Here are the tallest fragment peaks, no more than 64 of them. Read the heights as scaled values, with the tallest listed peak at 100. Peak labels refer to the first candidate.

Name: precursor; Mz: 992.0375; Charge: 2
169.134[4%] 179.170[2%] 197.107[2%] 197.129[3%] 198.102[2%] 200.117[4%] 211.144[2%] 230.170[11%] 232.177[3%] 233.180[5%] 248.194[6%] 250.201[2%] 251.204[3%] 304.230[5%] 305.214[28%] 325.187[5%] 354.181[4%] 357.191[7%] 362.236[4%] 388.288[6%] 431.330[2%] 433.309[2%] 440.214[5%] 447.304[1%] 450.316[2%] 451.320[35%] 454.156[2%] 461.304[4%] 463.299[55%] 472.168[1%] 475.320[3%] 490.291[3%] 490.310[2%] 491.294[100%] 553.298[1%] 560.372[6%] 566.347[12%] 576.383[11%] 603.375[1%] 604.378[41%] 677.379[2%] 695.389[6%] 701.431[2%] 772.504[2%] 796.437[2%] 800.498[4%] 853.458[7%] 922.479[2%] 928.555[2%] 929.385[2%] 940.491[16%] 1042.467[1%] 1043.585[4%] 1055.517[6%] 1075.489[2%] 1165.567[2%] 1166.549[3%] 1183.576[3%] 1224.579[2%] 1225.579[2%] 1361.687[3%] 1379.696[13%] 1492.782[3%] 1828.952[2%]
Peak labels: 451.320 y1+; 566.347 y2+; 695.389 y3+; 796.437 y4+; 853.458 y5+; 940.491 y6+; 1055.517 y7+; 1183.576 y8+; 1379.696 y10+; 1492.782 y11+; 491.294 b1+; 604.378 b2+; 701.431 b3+; 800.498 b4+; 928.555 b5+; 1043.585 b6+; 433.309 y1-H2O+; 677.379 y3-H2O+; 922.479 y6-H2O+; 1165.567 y8-H2O+; 1166.549 y8-NH3+; 1361.687 y10-H2O+; 463.299 a1+; 576.383 a2+; 772.504 a4+; 169.134 int PV-CO; 197.129 int PV; 211.144 int LP; 325.187 int PVQ; 440.214 int PVQD; 305.214 tag ion
Ranked matches:
- [+304.2071]-WLPVQDSGTEDK[+304.2071] | 99%
Molecular formula: C76[13C]14H141N17[15N]4O28; Calculated monoisotopic mass: 1982.0606 Da; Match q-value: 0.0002; Source protein: Signal peptidase complex subunit 1 (Spcs1, D3ZFK5); Location: 137-148; Protein's organism: Rattus norvegicus

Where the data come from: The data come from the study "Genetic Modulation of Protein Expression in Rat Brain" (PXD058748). The material is from Rattus norvegicus. Enzyme: trypsin. The fragmentation method was HCD, and the measurements were made on Orbitrap Fusion.